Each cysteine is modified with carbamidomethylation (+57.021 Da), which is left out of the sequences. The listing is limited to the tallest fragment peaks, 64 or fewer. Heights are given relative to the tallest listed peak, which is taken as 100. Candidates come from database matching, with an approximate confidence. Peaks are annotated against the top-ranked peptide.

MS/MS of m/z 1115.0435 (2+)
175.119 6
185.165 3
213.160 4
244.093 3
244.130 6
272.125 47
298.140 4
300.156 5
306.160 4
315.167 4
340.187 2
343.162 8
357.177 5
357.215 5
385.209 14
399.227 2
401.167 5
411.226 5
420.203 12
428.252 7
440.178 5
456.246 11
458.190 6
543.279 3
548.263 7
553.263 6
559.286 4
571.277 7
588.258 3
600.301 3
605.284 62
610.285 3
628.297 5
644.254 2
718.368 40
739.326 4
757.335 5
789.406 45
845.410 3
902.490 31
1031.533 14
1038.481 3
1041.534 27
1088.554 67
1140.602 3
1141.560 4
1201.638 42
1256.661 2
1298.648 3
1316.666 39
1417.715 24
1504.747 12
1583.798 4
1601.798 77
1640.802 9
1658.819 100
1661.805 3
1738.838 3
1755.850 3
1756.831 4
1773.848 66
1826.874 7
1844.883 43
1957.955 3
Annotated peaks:
* 175.119 = y1
* 306.160 = y2
* 420.203 = y3
* 548.263 = y4
* 605.284 = y5
* 718.368 = y6
* 789.406 = y7
* 902.490 = y8
* 1031.533 = y9
* 1088.554 = y10
* 1201.638 = y11
* 1316.666 = y12
* 1417.715 = y13
* 1504.747 = y14
* 1601.798 = y15
* 1658.819 = y16
* 1773.848 = y17
* 1844.883 = y18
* 1957.955 = y19
* 272.125 = b3
* 385.209 = b4
* 456.246 = b5
* 571.277 = b6
* 628.297 = b7
* 588.258 = y5-17
* 1298.648 = y12-18
* 1583.798 = y15-18
* 1640.802 = y16-18
* 1755.850 = y17-18
* 1756.831 = y17-17
* 1826.874 = y18-18
* 553.263 = b6-18
* 610.285 = b7-18
* 244.130 = a3
* 357.215 = a4
* 428.252 = a5
* 543.279 = a6
* 600.301 = a7
* 185.165 = internal VL-28
* 213.160 = internal VL
* 244.093 = internal ADG
* 300.156 = internal LAD
* 343.162 = internal GPST
* 357.177 = internal LADG
* 399.227 = internal DVLA
* 401.167 = internal PSTD
Suggested sequence: GDVLADGPSTDLGELALGQNMR
Confidence: 99%
Competing matches: none
PTMs: none; Monoisotopic mass: 2228.0743 Da; Error: -0.8 ppm; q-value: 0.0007; Observed mass: 2228.072 Da

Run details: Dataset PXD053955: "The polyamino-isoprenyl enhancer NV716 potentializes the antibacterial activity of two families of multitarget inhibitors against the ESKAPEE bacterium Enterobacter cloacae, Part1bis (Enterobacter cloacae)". Organism of origin: Enterobacter cloacae. Recorded for this sample: strain: ATCC 23355; material: cell lysate; extract: streptavidin enrichment of click-labelled proteins. Digestion: trypsin. Mass spectrometer used: Q Exactive Plus. Processing: isotope clusters collapsed and converted to charge 1; other peaks left as measured.